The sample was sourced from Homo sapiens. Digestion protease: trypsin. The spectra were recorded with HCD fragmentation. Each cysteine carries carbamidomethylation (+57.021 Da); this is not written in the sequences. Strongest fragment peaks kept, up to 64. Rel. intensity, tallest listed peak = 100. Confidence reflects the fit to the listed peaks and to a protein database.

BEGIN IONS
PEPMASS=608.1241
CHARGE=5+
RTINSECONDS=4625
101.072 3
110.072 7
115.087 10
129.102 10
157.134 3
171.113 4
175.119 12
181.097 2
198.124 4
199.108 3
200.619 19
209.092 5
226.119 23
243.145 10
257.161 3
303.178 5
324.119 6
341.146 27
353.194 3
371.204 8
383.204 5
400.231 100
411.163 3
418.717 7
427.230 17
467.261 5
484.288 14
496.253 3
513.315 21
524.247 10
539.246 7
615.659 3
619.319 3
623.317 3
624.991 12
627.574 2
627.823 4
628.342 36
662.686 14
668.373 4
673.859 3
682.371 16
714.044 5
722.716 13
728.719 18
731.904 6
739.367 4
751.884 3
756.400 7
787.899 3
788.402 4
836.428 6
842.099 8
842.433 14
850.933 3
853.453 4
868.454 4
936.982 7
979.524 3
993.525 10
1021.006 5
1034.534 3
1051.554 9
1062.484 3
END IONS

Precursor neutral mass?
The expression (m/z − 1.00728) × 5 evaluates to 3035.584 Da.

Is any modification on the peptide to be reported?
None to report.

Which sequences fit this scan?
1. NKQLPSAGPDKNLVTGDHIPTPQDLPQR | 99%

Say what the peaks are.
400.231 y3; 628.342 y5; 341.146 int(PQD); 226.119 b2-NH3; 513.315 y4; 200.619 y3++; 728.719 b21+++; 427.230 y7++; 682.371 b13++; 484.288 b4; 842.433 b24+++ 13C; 662.686 b19+++; 175.119 y1; 624.991 b18+++; 243.145 b2; 993.525 b19++; 1051.554 y9; 842.099 b24+++; 371.204 b3; 936.982 b18++; 110.072 imm. H; 539.246 int(PTPQD); 756.400 y6; 418.717 y7-NH3++; 836.428 y7-NH3; 731.904 b14++; 383.204 y3-NH3; 303.178 y2; 467.261 b4-NH3; 868.454 b17++; 853.453 y7; 171.113 int(PT-CO); 788.402 y14++ 13C; 668.373 b6; 739.367 y6-NH3; 199.108 int(PT); 1034.534 y9-NH3; 787.899 y14++; 257.161 y4++; 411.163 int(TGDH); 101.072 imm. Q; 673.859 b13-NH3++; 353.194 b3-H2O; 181.097 int(PT-H2O)